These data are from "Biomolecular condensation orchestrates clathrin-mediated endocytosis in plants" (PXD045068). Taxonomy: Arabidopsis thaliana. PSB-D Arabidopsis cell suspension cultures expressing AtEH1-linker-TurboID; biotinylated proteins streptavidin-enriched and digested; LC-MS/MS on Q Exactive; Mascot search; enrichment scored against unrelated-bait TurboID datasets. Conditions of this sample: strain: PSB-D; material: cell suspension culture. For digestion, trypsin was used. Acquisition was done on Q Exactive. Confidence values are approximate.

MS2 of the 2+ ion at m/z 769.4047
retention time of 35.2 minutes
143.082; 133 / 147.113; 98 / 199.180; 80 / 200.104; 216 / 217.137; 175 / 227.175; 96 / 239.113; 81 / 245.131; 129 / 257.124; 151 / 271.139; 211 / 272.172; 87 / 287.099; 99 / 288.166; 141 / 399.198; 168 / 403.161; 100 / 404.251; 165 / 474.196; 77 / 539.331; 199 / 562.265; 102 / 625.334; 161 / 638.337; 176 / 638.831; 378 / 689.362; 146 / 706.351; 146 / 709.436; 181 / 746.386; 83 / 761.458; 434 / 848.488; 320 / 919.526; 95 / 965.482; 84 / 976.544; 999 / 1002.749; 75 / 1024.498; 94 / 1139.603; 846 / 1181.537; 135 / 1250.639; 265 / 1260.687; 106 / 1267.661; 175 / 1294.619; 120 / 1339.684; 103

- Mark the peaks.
  - y1, 147.113
- y4, 404.251
- y7, 761.458
- y8, 848.488
- y9, 919.526
- y10, 976.544
- y11, 1139.603
- y12, 1267.661
- b2, 143.082
- b3, 271.139
- b4, 399.198
- b5, 562.265
- y12-NH3, 1250.639
- y12-H2O++, 625.334
- y13-H2O++, 689.362
- internal AQ, 200.104
- internal QQ, 257.124

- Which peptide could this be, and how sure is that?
  AAQQYGASPFLSGLK - 99%

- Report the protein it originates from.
  Protein TPLATE (TPLATE, F4J8D3), residues 954 to 968 (other genes whose proteins hold it: 1).

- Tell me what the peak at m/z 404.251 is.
  Peak at m/z 404.251, assigned y4: the last 4 residues (SGLK), charge 1+.

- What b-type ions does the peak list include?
  b2, b3, b4 and b5.